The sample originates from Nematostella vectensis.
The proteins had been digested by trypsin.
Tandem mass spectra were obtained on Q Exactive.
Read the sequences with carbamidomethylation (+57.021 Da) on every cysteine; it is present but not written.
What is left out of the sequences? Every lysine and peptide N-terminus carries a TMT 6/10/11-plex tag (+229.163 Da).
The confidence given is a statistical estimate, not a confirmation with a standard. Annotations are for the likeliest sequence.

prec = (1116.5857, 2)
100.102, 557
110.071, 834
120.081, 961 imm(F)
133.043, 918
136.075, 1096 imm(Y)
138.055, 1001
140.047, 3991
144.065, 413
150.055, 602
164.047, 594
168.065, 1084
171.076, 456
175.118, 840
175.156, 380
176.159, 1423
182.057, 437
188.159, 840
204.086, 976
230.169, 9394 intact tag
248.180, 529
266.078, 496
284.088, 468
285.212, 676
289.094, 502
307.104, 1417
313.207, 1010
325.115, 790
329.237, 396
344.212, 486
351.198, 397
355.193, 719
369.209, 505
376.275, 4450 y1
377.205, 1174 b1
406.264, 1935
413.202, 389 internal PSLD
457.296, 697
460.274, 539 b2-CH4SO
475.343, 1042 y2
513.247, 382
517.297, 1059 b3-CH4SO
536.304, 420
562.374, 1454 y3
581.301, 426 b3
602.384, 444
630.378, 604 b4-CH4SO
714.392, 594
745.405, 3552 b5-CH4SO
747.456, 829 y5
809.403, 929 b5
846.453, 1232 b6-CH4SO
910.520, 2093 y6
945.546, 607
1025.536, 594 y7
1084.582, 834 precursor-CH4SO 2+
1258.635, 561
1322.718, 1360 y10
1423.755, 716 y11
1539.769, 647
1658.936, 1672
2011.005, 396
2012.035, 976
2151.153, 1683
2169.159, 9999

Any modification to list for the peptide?
Yep: oxidation on M1.

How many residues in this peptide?
A total of 16 residues.

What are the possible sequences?
1. M[+15.9949]FGIDTPSLDYGQSVK	99%

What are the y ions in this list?
y1, y2, y3, y5, y6, y7, y10 and y11.

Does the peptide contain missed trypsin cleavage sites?
It has none.

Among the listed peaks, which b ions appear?
b1, b3 and b5.

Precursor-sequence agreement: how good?
m/z calculated: 1116.5848. Resulting error: +0.8 ppm.